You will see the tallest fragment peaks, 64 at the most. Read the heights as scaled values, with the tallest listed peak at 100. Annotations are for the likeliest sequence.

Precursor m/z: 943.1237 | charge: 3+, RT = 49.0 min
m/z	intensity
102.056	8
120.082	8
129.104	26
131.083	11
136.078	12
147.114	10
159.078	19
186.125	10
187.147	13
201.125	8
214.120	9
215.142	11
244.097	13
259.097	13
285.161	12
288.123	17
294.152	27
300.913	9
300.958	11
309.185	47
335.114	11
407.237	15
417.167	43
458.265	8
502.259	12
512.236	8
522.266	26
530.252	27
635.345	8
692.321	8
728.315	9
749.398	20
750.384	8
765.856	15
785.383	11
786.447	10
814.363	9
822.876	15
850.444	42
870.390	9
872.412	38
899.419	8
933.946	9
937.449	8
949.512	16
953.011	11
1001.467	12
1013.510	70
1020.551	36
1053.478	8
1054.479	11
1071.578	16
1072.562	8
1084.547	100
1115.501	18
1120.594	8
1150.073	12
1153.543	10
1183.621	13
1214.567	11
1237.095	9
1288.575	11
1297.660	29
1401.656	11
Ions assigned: 147.114 = y1; 294.152 = y2; 407.237 = y3; 522.266 = y4; 635.345 = y5; 749.398 = y6; 850.444 = y7; 1013.510 = y8; 1084.547 = y9; 1183.621 = y10; 1297.660 = y11; 159.078 = b2; 288.123 = b3; 417.167 = b4; 530.252 = b5; 1288.575 = b12; 1401.656 = b13; 765.856 = b14++; 822.876 = b15++; 872.412 = b16++; 1153.543 = b21++; 129.104 = y1-H2O; 458.265 = y4-CH4SO; 786.447 = y7-CH4SO; 949.512 = y8-CH4SO; 1020.551 = y9-CH4SO; 512.236 = b5-H2O; 728.315 = b7-H2O; 692.321 = b13-H2O++; 814.363 = b15-NH3++; 899.419 = b17-NH3++; 131.083 = a2; 502.259 = a5; 937.449 = prec-NH3+++; 186.125 = internal-NV-CO; 201.125 = internal-IS; 214.120 = internal-NV; 244.097 = internal-EN; 259.097 = internal-EE; 285.161 = internal-NVA; 102.056 = Imm-E; 136.078 = Imm-Y
Possible sequences:
  SAEEISEKPDDSLENVAYTNIDIM[+15.9949]K: very high
Elemental formula: C119H191N29O48S | Calculated mass: 2826.3117 Da | Intensity explained: 75% | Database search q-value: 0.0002 | Species: Carnobacterium maltaromaticum | Order not fixed by the main ion series: S1-A2, S6-S12

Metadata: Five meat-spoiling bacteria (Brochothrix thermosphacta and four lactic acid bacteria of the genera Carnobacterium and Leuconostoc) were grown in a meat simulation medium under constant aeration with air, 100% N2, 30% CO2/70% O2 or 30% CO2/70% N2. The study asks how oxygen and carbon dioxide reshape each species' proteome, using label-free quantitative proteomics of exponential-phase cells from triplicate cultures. Recorded for this sample: material: bacterial cells; medium: meat simulation medium; time: exponential growth phase. Proteolysis: trypsin. Which instrument and fragmentation? Q Exactive HF-X and HCD.